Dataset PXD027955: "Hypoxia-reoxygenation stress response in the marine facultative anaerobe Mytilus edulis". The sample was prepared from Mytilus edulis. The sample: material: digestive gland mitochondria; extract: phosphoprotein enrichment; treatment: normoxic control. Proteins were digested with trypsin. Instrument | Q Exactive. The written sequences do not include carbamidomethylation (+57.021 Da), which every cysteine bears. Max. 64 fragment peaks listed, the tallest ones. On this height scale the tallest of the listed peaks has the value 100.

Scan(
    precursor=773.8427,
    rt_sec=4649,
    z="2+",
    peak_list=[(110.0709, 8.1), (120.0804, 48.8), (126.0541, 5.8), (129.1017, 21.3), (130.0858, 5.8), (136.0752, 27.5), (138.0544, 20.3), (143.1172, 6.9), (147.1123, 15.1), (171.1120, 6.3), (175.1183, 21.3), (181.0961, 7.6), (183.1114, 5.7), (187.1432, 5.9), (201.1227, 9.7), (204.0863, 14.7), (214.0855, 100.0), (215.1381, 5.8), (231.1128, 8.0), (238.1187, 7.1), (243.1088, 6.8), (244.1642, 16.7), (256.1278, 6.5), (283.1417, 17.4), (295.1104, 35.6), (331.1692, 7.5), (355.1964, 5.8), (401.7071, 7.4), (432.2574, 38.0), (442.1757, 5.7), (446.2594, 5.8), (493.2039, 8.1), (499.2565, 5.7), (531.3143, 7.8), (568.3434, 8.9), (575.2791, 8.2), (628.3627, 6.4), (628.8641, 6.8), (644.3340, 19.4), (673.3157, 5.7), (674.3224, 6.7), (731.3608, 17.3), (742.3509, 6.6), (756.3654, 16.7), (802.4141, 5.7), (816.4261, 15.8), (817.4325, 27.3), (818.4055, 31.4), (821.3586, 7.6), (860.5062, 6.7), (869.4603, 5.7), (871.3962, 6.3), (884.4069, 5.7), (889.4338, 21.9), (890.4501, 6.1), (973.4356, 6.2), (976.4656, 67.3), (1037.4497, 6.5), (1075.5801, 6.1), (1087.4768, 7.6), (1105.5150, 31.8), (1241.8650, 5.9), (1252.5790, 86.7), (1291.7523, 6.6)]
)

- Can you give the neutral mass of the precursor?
  M = (m/z − 1.00728) × 2 = 1545.671 Da.

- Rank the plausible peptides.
  FM(+15.99)FESASSPDSGLR - secure

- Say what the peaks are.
  y12	1252.5790
y10	976.4656
imm. F	120.0804
y4	432.2574
b2	295.1104
y11	1105.5150
y8	818.4055
y9	889.4338
y1	175.1183
y6	644.3340
y7	731.3608
b2-CH4SO	231.1128
internal GL-CO	143.1172
internal GL	171.1120
b3	442.1757

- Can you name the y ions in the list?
  y1, y4, y6, y7, y8, y9, y10, y11 and y12.

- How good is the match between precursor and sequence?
  The computed m/z is 773.8458; the error is therefore -3.9 ppm.

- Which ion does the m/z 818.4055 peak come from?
  m/z 818.4055: y8, the last 8 residues (SSPDSGLR), charge 1+.

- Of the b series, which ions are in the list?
  b2 and b3.